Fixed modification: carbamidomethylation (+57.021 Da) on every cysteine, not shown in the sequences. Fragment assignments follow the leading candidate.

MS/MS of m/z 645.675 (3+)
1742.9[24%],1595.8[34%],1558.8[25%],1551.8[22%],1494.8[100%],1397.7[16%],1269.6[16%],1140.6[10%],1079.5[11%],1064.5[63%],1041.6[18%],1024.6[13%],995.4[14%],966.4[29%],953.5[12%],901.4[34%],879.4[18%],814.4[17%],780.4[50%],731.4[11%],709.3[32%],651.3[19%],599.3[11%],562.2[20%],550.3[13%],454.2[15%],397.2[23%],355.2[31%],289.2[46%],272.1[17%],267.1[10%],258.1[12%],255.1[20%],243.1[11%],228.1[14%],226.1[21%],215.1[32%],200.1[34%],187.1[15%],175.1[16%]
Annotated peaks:
| m/z | ion |
|---|---|
| 175.1 | y(1)+ |
| 1558.8 | y(14)+ |
| 780.4 | y(14)++ |
| 901.4 | b(8)+ |
| 599.3 | y(5)-NH3+ |
| 651.3 | b(12)-H2O++ |
| 1742.9 | b(16)-H2O+ |
| 258.1 | b(2)-H2O+ or y(4)++ |
| 731.4 | b(6)+ or y(13)++ |
Best match: KFTPQEVAM(ox)ATVTALRR [0.90]
Modifications: oxidation on M9
Bonds covered: 3 of 16
Protein's organism: Sparus aurata
Neutral mass: 1934.003 Da
Residues whose order the peaks leave open: K1-T3, P4-A8, M9-R16

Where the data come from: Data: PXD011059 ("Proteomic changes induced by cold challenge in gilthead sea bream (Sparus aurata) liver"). Sample organism: Sparus aurata. Sample details: material: liver (pool of three fish); time: t0 (start, 18 °C); medium: experimental feed formulation; setting: recirculating aquaculture system tanks; extract: urea/thiourea/CHAPS protein extract, filter-aided tryptic digest. For digestion, trypsin was used. Instrument = Q-Tof Ultima. Fragment masses are of low resolution, good to about 0.5 m/z.